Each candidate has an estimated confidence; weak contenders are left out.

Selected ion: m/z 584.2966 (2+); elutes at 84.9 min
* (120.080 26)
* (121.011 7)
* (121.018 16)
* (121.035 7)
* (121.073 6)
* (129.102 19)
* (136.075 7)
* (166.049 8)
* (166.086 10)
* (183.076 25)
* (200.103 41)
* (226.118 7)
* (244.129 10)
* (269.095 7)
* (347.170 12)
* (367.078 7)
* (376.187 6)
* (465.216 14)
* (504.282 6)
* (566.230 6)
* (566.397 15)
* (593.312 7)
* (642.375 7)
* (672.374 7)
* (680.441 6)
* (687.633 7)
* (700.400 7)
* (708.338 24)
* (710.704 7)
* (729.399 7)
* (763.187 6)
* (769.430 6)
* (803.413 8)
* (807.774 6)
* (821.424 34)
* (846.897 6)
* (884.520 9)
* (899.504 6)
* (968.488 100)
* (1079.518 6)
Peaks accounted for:
ion	m/z
y1	166.086
y2	269.095
y4	465.216
y5	593.312
y6	708.338
y7	821.424
y8	968.488
b2	200.103
b3	347.170
b8	899.504
y7-H2O	803.413
y9-NH3	1079.518
b2-NH3	183.076
int. DK	244.129
int. FID	376.187
int. FIDK	504.282
imm F	120.080
Best match: AQFIDKPVCF, high, 99%
Molecular formula: C55H82N12O14S
Monoisotopic mass: 1166.5794 Da
Mass error: -0.7 ppm
Share of listed intensity explained: 65%
Protein match: Replication protein A 14 kDa subunit (RPA3, P35244)
Position in protein: 18-27
Species: Homo sapiens

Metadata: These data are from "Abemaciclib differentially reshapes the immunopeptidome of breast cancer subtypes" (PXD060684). Origin (species): Homo sapiens. Experimental condition: strain: CAMA-1; material: cell line; health: breast adenocarcinoma (HR+); treatment: abemaciclib. Proteolytic digestion was not part of the sample preparation. The experiment used LTQ FT as its mass spectrometer.